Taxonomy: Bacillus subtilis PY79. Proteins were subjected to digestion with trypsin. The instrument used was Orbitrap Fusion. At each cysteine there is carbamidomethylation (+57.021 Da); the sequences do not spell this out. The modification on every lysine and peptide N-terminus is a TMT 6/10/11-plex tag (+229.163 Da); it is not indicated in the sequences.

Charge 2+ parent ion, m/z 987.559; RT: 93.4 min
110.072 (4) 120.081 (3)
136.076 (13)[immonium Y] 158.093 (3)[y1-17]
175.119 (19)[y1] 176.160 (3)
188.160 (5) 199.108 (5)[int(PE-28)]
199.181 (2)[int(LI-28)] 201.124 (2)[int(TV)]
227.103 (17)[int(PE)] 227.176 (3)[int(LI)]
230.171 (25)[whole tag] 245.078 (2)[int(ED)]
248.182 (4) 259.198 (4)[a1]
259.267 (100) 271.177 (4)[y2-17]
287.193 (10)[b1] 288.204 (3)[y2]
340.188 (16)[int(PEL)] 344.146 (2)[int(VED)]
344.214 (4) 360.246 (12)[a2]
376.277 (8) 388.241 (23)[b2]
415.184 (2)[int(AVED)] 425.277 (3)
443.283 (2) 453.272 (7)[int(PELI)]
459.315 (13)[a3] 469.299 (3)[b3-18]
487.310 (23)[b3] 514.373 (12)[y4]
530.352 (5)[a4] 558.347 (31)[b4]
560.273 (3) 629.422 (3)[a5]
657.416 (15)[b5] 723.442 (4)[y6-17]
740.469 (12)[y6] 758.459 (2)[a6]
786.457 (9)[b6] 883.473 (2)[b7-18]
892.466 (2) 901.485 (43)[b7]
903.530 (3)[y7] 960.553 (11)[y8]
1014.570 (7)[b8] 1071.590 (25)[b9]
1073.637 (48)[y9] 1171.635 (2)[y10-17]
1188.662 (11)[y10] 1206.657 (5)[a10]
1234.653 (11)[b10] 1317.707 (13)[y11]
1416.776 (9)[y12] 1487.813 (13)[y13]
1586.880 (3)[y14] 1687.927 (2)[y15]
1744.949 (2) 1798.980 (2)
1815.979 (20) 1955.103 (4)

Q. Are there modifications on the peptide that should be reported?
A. No, nothing to report.

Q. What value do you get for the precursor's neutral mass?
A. (m/z − 1.00728) × 2 = 1973.103 Da.

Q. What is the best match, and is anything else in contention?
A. GTVAVEDIGYPELILR
Confidence: very high

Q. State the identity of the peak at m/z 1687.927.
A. At m/z 1687.927 the ion is y15, which denotes the last 15 residues (TVAVEDIGYPELILR), charge 1+.

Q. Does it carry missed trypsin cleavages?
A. No site was missed.

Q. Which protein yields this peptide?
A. Glutathione-independent formaldehyde dehydrogenase (yycR, Q45604), residues 18 to 33.